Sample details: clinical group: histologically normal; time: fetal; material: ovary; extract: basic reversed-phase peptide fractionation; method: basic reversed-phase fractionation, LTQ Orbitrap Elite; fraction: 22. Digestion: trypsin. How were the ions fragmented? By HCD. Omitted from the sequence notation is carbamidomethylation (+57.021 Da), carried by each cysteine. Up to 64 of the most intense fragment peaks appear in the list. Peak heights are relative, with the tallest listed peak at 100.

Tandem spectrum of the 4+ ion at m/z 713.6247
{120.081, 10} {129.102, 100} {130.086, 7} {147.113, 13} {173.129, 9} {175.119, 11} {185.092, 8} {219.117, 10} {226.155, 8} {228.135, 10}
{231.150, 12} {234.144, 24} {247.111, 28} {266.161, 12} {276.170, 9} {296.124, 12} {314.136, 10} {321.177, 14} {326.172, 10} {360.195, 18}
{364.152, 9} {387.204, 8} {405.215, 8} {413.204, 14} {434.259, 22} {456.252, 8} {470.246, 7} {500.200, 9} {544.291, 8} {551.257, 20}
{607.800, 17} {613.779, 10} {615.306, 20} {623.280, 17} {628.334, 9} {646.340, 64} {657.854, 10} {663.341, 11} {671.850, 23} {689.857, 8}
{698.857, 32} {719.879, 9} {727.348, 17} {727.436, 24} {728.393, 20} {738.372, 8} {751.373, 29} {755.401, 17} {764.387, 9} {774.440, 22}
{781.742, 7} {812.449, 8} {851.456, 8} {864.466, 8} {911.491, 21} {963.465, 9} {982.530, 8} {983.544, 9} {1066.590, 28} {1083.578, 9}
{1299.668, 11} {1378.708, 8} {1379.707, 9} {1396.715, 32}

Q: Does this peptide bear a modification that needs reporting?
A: No modification to report.

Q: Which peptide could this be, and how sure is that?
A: KFESPKFNHNLLPSETAHKPDLSSK (0.99)

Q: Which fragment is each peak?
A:
ion	m/z
imm F	120.081
y1-H2O	129.102
y1-NH3	130.086
y1	147.113
int. SP	185.092
int. PK	226.155
int. NL	228.135
y2	234.144
int. HK	266.161
b2	276.170
int. ESP-H2O	296.124
int. ESP	314.136
y3	321.177
int. PDL	326.172
int. FES	364.152
b3-H2O	387.204
b3	405.215
int. PDLS	413.204
y4	434.259
y8++	456.252
b10++	615.306
int. PSETAH	623.280
y6-H2O	628.334
y6	646.340
y18+++	663.341
b11++	671.850
y13-H2O++	689.857
y13++	698.857
b12-NH3++	719.879
b12++	728.393
int. PKFNHN	738.372
y14++	755.401
y7	774.440
b7	864.466
y8	911.491
y9	982.530
y10	1083.578
y12	1299.668
y13-H2O	1378.708
y13-H2O isotope	1379.707
y13	1396.715